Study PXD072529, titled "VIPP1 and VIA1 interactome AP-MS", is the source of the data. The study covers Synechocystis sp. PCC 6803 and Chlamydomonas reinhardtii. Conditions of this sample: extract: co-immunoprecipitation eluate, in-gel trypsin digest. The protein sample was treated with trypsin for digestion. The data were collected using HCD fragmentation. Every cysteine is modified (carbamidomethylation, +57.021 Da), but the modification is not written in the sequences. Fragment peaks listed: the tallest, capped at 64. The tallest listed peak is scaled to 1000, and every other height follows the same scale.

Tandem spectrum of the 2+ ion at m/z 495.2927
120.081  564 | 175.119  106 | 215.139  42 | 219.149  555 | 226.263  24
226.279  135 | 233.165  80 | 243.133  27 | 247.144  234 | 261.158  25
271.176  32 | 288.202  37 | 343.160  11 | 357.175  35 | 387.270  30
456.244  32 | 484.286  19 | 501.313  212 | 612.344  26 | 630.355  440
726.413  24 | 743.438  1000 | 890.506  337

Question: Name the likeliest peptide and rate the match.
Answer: VFLDIVQR 95%

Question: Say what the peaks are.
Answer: 175.12 y(1); 630.36 y(5); 743.44 y(6); 890.51 y(7); 247.14 b(2); 612.34 y(5)-H2O; 726.41 y(6)-NH3; 219.15 a(2); 233.17 internal FL-CO; 261.16 internal FL; 456.24 internal DIVQ; 120.08 immonium F

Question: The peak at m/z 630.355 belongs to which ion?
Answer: The peak at m/z 630.355 comes from y(5), that is, the last 5 residues (DIVQR), charge 1+.